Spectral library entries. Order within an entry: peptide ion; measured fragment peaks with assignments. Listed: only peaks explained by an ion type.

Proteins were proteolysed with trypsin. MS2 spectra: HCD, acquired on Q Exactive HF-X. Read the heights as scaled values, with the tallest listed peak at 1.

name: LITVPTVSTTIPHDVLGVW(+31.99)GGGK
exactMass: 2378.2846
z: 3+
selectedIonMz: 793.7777
peakList:
  129.104: 0.06  # y1-H2O
  143.120: 0.08  # internal LG-CO
  147.115: 0.07  # y1
  171.115: 0.07  # internal LG
  173.131: 0.22  # internal TV-CO
  181.100: 0.08  # internal PT-H2O
  183.116: 0.05  # internal TV-H2O
  185.168: 0.06  # internal VL-CO
  187.110: 0.08  # y2-NH3
  199.111: 0.12  # internal PT
  199.183: 0.94  # a2
  201.126: 0.11  # internal TV
  213.163: 0.06  # internal VL
  215.105: 0.26  # internal DV
  215.142: 0.05  # internal IT
  227.178: 0.68  # b2
  280.169: 0.14  # internal TVP-H2O
  298.180: 0.10  # internal TVP
  310.216: 0.76  # b3-H2O
  318.182: 0.08  # y4
  328.190: 0.50  # internal DVL
  328.228: 0.49  # b3
  385.212: 0.13  # internal PTVS
  399.303: 0.08  # a4
  409.287: 0.36  # b4-H2O
  427.296: 0.07  # b4
  536.254: 0.10  # y5
  627.322: 0.12  # y12^2+
  692.347: 0.13  # y7
  805.427: 0.08  # y8
  828.435: 0.12  # y16^2+
  877.966: 0.08  # y17^2+
  904.493: 0.08  # y9
  928.489: 0.06  # y18^2+
  968.024: 0.08  # y19-H2O^2+
  968.513: 0.10  # y19-NH3^2+
  977.021: 1.00  # y19^2+
  1019.522: 0.07  # y10
  1026.549: 0.06  # y20^2+
  1077.079: 0.08  # y21^2+
  1077.572: 0.15  # y21^2+ M+1
  1156.578: 0.07  # y11
  1235.630: 0.09  # y12-H2O
  1253.643: 0.91  # y12
  1366.713: 0.06  # y13
  1467.775: 0.06  # y14
  1568.817: 0.04  # y15
  1655.841: 0.04  # y16
Probability correct: 0.90

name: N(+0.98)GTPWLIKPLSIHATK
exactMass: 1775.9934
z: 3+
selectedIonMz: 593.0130
peakList:
  110.073: 0.12  # imm(H)
  129.104: 1.00  # y1-H2O
  130.088: 0.10  # y1-NH3
  145.063: 0.16  # a2
  147.115: 0.21  # y1
  159.093: 0.10  # imm(W)
  173.058: 0.26  # b2
  246.112: 0.20  # a3
  248.163: 0.15  # y2
  256.097: 0.13  # b3-H2O
  274.107: 0.34  # b3
  280.169: 0.21  # internal PLS-H2O
  298.180: 0.31  # internal PLS
  319.202: 0.13  # y3
  353.148: 0.09  # b4-H2O
  397.228: 0.59  # internal PWL
  411.266: 0.09  # internal PLSI
  433.763: 0.33  # y8^2+
  456.262: 0.16  # y4
  497.812: 0.26  # y9^2+
  501.980: 0.78  # y13^3+
  510.315: 0.19  # internal PWLI
  535.663: 0.06  # y14^3+
  539.230: 0.07  # b5-H2O
  554.353: 0.07  # y10^2+
  569.346: 0.06  # y5
  587.009: 0.15  # prec-H2O^3+
  587.342: 0.19  # prec-NH3^3+
  610.896: 0.24  # y11^2+
  638.405: 0.07  # internal PWLIK
  652.315: 0.18  # b6-H2O
  656.381: 0.27  # y6
  703.939: 0.38  # y12^2+
  743.455: 0.05  # y13-H2O^2+
  743.958: 0.06  # y13-NH3^2+
  752.465: 0.86  # y13^2+
  765.402: 0.11  # b7-H2O
  769.464: 0.11  # y7
  802.989: 0.09  # y14^2+
  831.497: 0.06  # y15^2+
  848.510: 0.10  # y8-H2O
  866.519: 0.98  # y8
  994.614: 0.23  # y9
  1107.704: 0.15  # y10
  1220.782: 0.09  # y11
Probability correct: 0.99

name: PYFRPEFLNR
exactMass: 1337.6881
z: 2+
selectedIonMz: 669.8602
peakList:
  112.089: 0.11  # imm(R-NH3)
  120.082: 0.23  # imm(F)
  136.077: 0.19  # imm(Y)
  157.111: 0.04  # y1-H2O
  158.094: 0.07  # y1-NH3
  175.121: 0.61  # y1
  228.137: 0.03  # internal LN
  233.131: 0.45  # a2
  261.127: 0.30  # b2
  272.138: 0.14  # y2-NH3
  289.166: 0.05  # y2
  402.252: 0.04  # y3
  408.198: 0.06  # b3
  466.262: 0.03  # y7^2+
  469.239: 0.05  # b7^2+
  530.276: 0.04  # internal FRPE
  532.290: 0.04  # y4-NH3
  536.306: 0.03  # a4
  539.800: 0.09  # y8^2+
  547.272: 0.12  # b4-NH3
  549.321: 0.26  # y4
  564.300: 0.26  # b4
  582.800: 0.04  # b9^2+
  612.818: 0.03  # y9-NH3^2+
  621.338: 0.04  # y9^2+
  660.855: 0.19  # prec-H2O^2+
  661.348: 1.00  # b5
  758.399: 0.04  # y6-NH3
  775.419: 0.59  # y6
  790.399: 0.19  # b6
  914.491: 0.08  # y7-NH3
  937.466: 0.09  # b7
  1022.554: 0.05  # a8
  1050.556: 0.12  # b8
  1061.564: 0.24  # y8-NH3
  1136.596: 0.06  # a9
  1164.597: 0.23  # b9
  1224.632: 0.09  # y9-NH3
Probability correct: 0.99